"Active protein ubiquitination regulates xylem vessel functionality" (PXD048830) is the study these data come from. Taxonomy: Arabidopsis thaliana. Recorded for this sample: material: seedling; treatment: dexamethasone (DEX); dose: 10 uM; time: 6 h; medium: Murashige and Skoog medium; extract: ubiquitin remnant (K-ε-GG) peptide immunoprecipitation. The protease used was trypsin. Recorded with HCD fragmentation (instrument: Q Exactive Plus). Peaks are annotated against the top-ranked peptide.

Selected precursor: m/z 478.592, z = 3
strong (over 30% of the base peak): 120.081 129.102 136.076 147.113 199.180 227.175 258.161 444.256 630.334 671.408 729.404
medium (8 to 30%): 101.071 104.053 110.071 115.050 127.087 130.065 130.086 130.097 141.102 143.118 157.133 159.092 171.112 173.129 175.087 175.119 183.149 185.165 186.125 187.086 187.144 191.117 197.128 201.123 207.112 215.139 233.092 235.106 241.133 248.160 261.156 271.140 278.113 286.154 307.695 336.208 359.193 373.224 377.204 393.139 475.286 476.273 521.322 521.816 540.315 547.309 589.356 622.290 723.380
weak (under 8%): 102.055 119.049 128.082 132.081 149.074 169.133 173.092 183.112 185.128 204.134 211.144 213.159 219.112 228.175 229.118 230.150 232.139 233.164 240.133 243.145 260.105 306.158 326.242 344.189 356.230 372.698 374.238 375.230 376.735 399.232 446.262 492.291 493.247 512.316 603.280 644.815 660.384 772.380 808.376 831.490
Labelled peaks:
y1: 147.113
y2: 248.160
y3: 377.204
y4: 476.273
y5: 589.356
y6: 831.490
y8²⁺: 521.322
b2: 278.113
b3: 393.139
b5: 603.280
y1-H2O: 129.102
y1-NH3: 130.086
y2-H2O: 230.150
y3-H2O: 359.193
y8-H2O²⁺: 512.316
b2-H2O: 260.105
immonium E: 102.055
immonium Y: 136.076
Best match: YNDPLK(+114.04)LVETK - 99%
PTMs: a diglycine remnant of ubiquitin on K6 | Chemical formula: C64H104N16O21 | Calculated mass: 1432.7562 Da | Intensity explained: 24% | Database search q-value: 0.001 | Order not shown by the fragments: Y1-N2, P4-L5